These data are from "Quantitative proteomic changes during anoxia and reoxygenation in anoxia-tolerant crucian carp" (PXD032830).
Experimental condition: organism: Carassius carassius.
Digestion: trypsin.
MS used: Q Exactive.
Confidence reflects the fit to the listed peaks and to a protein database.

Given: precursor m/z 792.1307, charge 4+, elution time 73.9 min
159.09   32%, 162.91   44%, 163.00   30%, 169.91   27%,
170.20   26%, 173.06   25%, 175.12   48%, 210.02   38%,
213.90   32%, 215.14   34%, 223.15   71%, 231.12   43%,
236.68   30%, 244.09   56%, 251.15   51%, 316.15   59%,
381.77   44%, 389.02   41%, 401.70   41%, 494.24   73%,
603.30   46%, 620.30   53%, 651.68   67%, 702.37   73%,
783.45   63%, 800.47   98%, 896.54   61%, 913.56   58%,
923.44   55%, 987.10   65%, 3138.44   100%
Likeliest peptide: HIDGAHVYENENEVGDGVDAMINQGVVKR
Probability correct: 60%
Assigned peaks: y1 = 175.12, y7 = 800.47, y8 = 913.56, b2 = 251.15, b5 = 494.24, b6²⁺ = 316.15, y7-NH3 = 783.45, a2 = 223.15, internal DGA = 244.09